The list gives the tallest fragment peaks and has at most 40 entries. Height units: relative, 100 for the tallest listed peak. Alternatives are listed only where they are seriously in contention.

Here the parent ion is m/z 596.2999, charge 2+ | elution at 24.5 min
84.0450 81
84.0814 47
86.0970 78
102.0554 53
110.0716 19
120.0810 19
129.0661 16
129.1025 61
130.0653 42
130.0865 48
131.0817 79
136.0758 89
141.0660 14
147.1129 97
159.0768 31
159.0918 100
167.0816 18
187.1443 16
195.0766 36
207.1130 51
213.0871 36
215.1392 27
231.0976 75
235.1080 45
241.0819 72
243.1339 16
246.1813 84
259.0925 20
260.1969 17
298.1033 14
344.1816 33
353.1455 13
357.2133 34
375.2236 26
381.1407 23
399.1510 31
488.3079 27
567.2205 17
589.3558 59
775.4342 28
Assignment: EEGTWTIEVK
Probability: 50%
Also possible: EEGTWTLEVK - 50%
Assigned peaks for the first candidate:
84.05 imm(E-H2O)
84.08 imm(K-NH3)
86.10 imm(L/I)
102.06 a1
129.10 y1-H2O
130.09 y1-NH3
131.08 GT-CO internal
141.07 GT-H2O internal
147.11 y1
159.08 GT internal
159.09 imm(W)
187.14 TI-CO internal
215.14 TI internal
231.10 a2
241.08 b2-H2O
243.13 IE internal
246.18 y2
259.09 b2
298.10 b3-H2O
344.18 TIE internal
357.21 y3-H2O
375.22 y3
399.15 b4-H2O
488.31 y4
589.36 y5
775.43 y6

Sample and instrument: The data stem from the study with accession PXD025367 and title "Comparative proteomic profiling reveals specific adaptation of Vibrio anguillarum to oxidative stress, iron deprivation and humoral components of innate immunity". Recorded for this sample: organism: Vibrio anguillarum. For digestion, trypsin was used. MS2 spectra: HCD, acquired on Q Exactive.